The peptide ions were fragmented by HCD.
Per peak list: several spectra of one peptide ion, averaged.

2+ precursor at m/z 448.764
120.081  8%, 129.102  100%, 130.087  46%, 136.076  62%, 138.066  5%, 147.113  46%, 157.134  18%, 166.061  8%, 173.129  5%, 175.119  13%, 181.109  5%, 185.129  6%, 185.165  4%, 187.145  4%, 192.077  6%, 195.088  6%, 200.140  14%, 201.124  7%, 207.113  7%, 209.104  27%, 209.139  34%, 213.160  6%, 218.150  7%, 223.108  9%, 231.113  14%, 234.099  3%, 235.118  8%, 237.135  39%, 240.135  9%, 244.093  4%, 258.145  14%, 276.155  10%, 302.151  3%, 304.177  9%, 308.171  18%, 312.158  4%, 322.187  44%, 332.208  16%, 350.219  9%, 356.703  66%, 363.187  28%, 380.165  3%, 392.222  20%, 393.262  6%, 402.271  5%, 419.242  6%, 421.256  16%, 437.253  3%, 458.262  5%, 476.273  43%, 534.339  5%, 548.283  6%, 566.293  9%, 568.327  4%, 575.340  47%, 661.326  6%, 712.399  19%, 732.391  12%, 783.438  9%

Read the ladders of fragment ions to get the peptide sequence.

The precursor, m/z 448.764 with charge state 2+, has neutral mass 895.513 Da.

y-ion series, C-terminus onward, starting at 19.018 (water plus a proton):
y1 147.113: +128.095 = K
y2 276.155: +129.042 = E
y3 363.187: +87.032 = S
y4 476.273: +113.086 = L/I
y5 575.340: +99.067 = V
y6 712.399: +137.059 = H
y7 783.438: +71.039 = A
Remaining mass between the last y ion and MH+: 113.08 = L/I

The b-ion series, read from the N-terminus, with a start of 1.007 (one proton):
b2 185.129: +184.122 = a gap consistent with A + L/I
b3 322.187: +137.058 = H
b4 421.256: +99.069 = V
b5 534.339: +113.083 = L/I
From: last b ion; to: whole peptide (MH+ - H2O); difference: 344.17 = a gap, not read here

The sequence assigned to this spectrum is LAHVLSEK, and its computed mass is 895.513 Da. Caveat: nothing in these steps tells L from I.

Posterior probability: 0.99
Fragment assignments: 147.11 -> y1; 276.16 -> y2; 363.19 -> y3; 476.27 -> y4; 575.34 -> y5; 712.40 -> y6; 356.70 -> y6^2; 783.44 -> y7; 392.22 -> y7^2; 185.13 -> b2; 322.19 -> b3; 421.26 -> b4; 534.34 -> b5; 129.10 -> y1-18; 130.09 -> y1-17; 258.15 -> y2-18; 458.26 -> y4-18; 304.18 -> b3-18; 157.13 -> a2; 393.26 -> a4; 173.13 -> internal-LS-28; 181.11 -> internal-AH-28; 185.17 -> internal-VL-28; 201.12 -> internal-LS; 209.10 -> internal-AH; 209.14 -> internal-HV-28; 213.16 -> internal-VL; 237.14 -> internal-HV; 308.17 -> internal-AHV; 350.22 -> internal-HVL; 437.25 -> internal-HVLS